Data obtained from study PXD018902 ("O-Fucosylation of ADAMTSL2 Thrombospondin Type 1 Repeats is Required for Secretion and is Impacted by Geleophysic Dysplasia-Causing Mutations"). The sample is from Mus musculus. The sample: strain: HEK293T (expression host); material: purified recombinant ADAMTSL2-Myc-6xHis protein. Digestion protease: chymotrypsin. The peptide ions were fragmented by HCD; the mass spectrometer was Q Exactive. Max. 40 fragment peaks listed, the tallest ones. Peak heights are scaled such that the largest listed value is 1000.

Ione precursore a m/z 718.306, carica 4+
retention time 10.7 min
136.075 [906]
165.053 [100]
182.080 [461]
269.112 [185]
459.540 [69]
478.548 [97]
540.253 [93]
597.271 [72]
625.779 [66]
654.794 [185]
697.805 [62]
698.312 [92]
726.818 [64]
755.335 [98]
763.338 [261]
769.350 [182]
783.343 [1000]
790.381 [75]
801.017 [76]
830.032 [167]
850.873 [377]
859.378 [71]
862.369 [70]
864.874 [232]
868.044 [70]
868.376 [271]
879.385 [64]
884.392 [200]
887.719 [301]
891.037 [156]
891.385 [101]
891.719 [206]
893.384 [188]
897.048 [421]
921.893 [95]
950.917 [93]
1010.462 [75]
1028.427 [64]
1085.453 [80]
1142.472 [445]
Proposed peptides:
  GRGSRGGSGGSYGGGGSGGGYGGGSGSRGGSGGSY - 90%
Monoisotopic mass: 2869.2108 Da
Bonds covered: 13 of 34
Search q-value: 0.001
Precursor neutral mass: 2869.195 Da
Annotated peaks: y1 (182.08) | y2 (269.11) | y10 (884.39) | y12 (1028.43) | y13 (1085.45) | y14 (1142.47) | b12^2+ (540.25) | b14^2+ (597.27) | b15^2+ (625.78) | b17^2+ (697.81) | b20^2+ (783.34) | b21^2+ (864.87) | b22^2+ (893.38) | b23^2+ (921.89) | b30^3+ (801.02) | b31^3+ (830.03) | b33^3+ (868.04) | b34^3+ (897.05) | imm. Y (136.08) | b17^2+ iso1 (698.31)